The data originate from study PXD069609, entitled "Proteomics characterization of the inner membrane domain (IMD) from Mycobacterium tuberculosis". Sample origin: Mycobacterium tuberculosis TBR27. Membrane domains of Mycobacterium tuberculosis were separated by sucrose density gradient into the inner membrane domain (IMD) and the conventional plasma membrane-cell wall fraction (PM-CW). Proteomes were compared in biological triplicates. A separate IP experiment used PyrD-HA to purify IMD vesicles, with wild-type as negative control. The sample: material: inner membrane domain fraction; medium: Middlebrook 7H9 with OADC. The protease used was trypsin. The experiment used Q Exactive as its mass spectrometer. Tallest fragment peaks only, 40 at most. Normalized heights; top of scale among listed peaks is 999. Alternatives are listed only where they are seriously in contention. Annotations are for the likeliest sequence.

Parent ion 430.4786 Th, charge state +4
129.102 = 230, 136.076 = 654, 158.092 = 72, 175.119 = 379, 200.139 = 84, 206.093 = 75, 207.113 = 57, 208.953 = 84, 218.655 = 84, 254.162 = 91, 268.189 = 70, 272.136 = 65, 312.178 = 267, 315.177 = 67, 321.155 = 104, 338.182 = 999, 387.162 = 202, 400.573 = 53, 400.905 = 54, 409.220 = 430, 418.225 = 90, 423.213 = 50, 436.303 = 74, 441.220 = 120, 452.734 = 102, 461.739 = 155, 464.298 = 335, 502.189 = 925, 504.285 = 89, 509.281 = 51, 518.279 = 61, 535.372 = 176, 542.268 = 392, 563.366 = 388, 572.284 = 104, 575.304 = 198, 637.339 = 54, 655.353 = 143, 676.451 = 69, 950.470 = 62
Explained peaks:
158.092: y1-NH3+
175.119: y1+
272.136: b2+
312.178: y2+
387.162: b3+
423.213: y3-H2O+
441.220: y3+
464.298: internal PRPL
502.189: b4+
542.268: y4+
563.366: internal PRPLV
637.339: y5-H2O+
655.353: y5+
676.451: internal PRPLVL
Potential peptides:
* DRDDPRPLVLTEHR (firm)
Modified residues: none
Calculated mass: 1717.8860 Da
Precursor error: -0.4 ppm
Intensity explained: 45%
From protein: Probable helicase HelY (helY, P9WMR1)
Residues: 576-589
Organism: Mycobacterium tuberculosis
Observed mass: 1717.885 Da
Residues whose order the peaks leave open: D1-R2, P5-V9